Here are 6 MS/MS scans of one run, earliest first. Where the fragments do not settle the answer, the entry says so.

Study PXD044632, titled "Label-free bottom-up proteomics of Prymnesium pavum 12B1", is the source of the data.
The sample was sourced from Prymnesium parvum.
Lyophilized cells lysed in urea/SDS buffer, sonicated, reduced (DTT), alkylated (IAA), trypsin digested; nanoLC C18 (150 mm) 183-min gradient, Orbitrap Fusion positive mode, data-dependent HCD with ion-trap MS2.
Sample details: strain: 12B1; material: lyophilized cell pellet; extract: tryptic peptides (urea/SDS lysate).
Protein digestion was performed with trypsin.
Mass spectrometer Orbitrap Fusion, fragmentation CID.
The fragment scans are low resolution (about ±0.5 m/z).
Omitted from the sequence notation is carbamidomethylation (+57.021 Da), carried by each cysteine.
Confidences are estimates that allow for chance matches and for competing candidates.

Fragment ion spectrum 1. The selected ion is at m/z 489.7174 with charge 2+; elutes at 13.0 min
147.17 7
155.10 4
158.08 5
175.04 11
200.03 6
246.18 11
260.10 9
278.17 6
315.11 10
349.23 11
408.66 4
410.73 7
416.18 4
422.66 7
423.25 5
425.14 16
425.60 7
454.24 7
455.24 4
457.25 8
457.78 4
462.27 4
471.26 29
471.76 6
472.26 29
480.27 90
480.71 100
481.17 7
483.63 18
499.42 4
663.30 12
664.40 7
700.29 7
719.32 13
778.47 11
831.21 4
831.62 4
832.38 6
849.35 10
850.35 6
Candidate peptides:
1. GAADGEQAMK selected as M+1 90%
Peak labels: 147.17: y1; 200.03: b3; 260.10: y2-H2O; 278.17: y2; 315.11: b4; 349.23: y3; 425.14: y8++; 480.71: parent-H2O++; 663.30: y6; 664.40: y6 isotope; 700.29: b8; 778.47: y7; 832.38: y8-NH3; 849.35: y8; 850.35: y8 isotope

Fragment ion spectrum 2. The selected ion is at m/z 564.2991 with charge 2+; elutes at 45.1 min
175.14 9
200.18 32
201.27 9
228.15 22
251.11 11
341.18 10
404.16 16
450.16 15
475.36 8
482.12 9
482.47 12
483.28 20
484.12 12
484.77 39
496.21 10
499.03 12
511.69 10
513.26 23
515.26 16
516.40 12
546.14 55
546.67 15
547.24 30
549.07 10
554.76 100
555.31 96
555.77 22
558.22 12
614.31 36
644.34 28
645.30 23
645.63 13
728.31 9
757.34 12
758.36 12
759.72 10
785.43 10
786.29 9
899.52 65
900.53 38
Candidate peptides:
1. NINGNPLTQR selected as M+1 99%
Peak labels: 175.14: y1; 200.18: a2; 228.15: b2; 404.16: y3; 450.16: y8++; 496.21: b5-NH3; 513.26: b5; 554.76: parent-H2O++; 614.31: y5; 728.31: y6; 785.43: y7; 899.52: y8; 900.53: y8 isotope

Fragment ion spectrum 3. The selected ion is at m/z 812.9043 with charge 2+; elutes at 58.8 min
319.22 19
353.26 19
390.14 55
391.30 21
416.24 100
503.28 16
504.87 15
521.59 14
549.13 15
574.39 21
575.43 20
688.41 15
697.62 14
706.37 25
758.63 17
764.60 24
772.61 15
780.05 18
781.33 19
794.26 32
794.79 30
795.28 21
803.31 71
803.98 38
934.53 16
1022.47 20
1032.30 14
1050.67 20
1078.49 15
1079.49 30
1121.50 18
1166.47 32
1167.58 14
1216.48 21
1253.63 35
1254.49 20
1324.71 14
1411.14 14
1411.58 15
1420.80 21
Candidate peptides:
1. VLSASSGSCTVALADGK selected as M+2 90%
Peak labels: 319.22: y3; 353.26: b4-H2O; 390.14: y4; 391.30: y4 isotope; 503.28: y5; 574.39: y6 or a7; 803.31: parent-H2O++; 934.53: y9; 1078.49: y11

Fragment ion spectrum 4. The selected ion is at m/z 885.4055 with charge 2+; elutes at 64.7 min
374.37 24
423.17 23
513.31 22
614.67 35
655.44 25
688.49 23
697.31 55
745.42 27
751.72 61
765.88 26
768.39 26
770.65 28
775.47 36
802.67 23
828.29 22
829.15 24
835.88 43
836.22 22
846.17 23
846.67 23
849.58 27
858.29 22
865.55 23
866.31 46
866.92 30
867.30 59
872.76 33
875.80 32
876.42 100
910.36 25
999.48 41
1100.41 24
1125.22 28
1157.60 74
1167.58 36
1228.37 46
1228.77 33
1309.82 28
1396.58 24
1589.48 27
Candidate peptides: no reliable match

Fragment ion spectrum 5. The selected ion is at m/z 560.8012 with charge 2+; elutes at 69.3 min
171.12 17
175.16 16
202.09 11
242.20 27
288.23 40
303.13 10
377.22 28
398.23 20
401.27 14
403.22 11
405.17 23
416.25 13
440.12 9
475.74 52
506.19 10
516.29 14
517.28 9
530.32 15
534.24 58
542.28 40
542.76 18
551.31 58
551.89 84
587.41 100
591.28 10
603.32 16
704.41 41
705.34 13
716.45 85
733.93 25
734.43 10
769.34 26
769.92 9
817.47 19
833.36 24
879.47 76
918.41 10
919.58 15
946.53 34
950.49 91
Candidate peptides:
1. NSTLTSLDLR selected as M+1 99%
Peak labels: 175.16: y1; 202.09: b2; 288.23: y2; 303.13: b3; 398.23: b4-H2O; 403.22: y3; 416.25: b4; 516.29: y4; 517.28: b5; 551.31: parent-H2O++; 603.32: y5; 704.41: y6; 705.34: y6 isotope; 817.47: y7; 918.41: y8

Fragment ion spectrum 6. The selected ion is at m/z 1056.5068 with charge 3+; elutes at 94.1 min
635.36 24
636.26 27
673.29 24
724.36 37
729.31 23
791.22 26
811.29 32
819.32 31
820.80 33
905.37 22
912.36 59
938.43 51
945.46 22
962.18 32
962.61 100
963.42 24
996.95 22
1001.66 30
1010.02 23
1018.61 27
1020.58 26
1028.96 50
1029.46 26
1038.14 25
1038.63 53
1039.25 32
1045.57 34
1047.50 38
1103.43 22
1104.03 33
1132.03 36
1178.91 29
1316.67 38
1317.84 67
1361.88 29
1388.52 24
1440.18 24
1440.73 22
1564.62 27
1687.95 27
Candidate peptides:
1. GHPEFGWTPGVESTTGPLGQGIGNGVGM[Oxidation]AAAAK 90%
Peak labels: 635.36: y7; 791.22: y9; 811.29: b7; 820.80: b16++; 905.37: y10; 912.36: b8; 945.46: y11-NH3 or b19-H2O++; 962.61: y11; 963.42: y11 isotope; 1018.61: b20++; 1038.14: b21-H2O++; 1104.03: b22++; 1132.03: b23++; 1178.91: y26++; 1317.84: y15; 1440.18: b30++